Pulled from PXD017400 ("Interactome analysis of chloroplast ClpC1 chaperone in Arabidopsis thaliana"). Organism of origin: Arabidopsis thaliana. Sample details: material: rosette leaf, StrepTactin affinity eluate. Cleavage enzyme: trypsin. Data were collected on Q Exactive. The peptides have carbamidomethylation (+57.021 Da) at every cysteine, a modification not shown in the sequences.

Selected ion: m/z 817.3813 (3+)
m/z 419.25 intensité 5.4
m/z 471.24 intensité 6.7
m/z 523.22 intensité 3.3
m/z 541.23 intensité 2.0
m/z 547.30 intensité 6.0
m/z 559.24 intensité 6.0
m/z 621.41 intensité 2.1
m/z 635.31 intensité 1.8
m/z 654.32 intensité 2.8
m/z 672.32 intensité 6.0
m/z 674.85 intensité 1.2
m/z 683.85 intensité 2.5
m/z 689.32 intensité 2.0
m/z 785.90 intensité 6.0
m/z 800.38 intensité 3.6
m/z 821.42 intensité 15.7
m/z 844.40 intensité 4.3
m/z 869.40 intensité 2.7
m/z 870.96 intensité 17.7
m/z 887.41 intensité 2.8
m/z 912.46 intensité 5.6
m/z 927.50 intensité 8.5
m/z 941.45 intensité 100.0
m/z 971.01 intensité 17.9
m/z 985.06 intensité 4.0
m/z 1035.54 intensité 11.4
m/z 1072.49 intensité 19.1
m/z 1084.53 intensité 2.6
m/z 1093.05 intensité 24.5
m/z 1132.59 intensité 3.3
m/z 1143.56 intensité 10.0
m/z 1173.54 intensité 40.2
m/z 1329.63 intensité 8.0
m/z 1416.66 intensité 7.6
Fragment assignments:
541.23,b6-H2O
547.30,y4
559.24,b6
654.32,b7-H2O
672.32,b7
800.38,b8
844.40,y7
869.40,b9-H2O
887.41,b9
941.45,y8
1072.49,y9
1173.54,y10
1329.63,y12
1416.66,y13
Best candidate: SAAEEALQSFSGVTMPN(-nh3)AEQPFR [0.70]